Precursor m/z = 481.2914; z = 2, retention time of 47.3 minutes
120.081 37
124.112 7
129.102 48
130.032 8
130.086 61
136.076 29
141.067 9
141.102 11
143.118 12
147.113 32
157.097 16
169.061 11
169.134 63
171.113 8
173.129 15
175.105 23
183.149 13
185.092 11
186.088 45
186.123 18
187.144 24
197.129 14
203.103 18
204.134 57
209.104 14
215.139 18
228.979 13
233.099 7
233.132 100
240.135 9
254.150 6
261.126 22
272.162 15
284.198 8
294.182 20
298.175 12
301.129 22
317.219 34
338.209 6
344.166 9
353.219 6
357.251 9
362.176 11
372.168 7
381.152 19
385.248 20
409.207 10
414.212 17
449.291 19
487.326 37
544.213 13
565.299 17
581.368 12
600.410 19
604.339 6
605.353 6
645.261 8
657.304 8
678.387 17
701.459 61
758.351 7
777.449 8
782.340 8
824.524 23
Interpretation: M[Oxidation]ITIGLIGK, high
Chemical formula: C43H80N10O12S; Calculated monoisotopic mass: 960.5678 Da; Mass error: +0.5 ppm; Intensity explained: 48%; Bond coverage: 6 of 8; Order not fixed by the main ion series: M1-I2, G5-L6
Assigned peaks:
| m/z | ion |
|---|---|
| 129.102 | y_1-H2O |
| 130.086 | y_1-NH3 |
| 147.113 | y_1 |
| 186.123 | y_2-H2O |
| 197.129 | b_2-CH4SO |
| 204.134 | y_2 |
| 233.132 | a_2 |
| 254.150 | int(TIG-H2O) |
| 261.126 | b_2 |
| 272.162 | int(TIG) |
| 284.198 | int(IGL) |
| 298.175 | b_3-CH4SO |
| 317.219 | y_3 |
| 344.166 | b_3-H2O |
| 362.176 | b_3 |
| 385.248 | int(ITIG) |
| 449.291 | parent-CH4SO^2+ |
| 487.326 | y_5 |
| 581.368 | b_6-CH4SO |
| 600.410 | y_6 |
| 701.459 | y_7 |

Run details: Sample details: organism: Metallosphaera javensis; material: whole cells; treatment: none (host monoculture). The digestion used trypsin. Acquired on Orbitrap Exploris 480 with HCD.